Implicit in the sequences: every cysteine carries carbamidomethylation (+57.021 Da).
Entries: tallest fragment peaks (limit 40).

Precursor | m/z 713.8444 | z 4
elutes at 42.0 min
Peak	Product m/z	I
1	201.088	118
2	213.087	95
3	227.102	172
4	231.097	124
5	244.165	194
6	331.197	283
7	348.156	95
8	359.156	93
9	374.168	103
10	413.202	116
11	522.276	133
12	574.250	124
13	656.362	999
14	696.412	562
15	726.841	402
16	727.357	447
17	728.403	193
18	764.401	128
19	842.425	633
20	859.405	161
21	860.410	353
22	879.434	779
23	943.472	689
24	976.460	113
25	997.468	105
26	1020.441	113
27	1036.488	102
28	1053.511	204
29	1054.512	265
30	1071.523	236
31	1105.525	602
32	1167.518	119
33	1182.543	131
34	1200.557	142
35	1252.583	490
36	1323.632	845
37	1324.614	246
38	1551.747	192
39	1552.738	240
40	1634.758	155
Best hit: KQGHAIEDPEFAEVTEQTDAPVESPK
Reliability: 0.99
Error: -0.9 ppm
Share of listed intensity explained: 78%
Bond coverage: 15 of 25
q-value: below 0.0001
Source protein: Transcriptional coactivator p15 (PC4) C-terminal domain-containing protein (SMACR_02752, A0A8S8ZE76)
Precursor neutral mass: 2851.348 Da
Order not shown by the fragments: K1-A5, I6-E7, P9-E10, D19-A20, P21-E23, P25-K26
Explained peaks: 244.165: y(2); 331.197: y(3); 656.362: y(6); 842.425: y(8); 943.472: y(9); 1071.523: y(10); 1200.557: y(11); 522.276: b(5); 764.401: b(7); 879.434: b(8); 1105.525: b(10); 1252.583: b(11); 1323.632: b(12); 726.841: b(13)(2+); 1551.747: b(14); 413.202: y(8)-17(2+); 1053.511: y(10)-18; 1054.512: y(10)-17; 1634.758: b(15)-18; 997.468: b(18)-17(2+); 201.088: internal AE; 213.087: internal DP; 227.102: internal PE; 231.097: internal TE; 348.156: internal EFA; 359.156: internal TEQ; 374.168: internal PEF; 574.250: internal PEFAE; 1552.738: b(14) isotope

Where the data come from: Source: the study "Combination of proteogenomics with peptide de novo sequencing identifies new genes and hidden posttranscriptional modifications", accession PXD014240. Biological source: Sordaria macrospora. Digest: trypsin.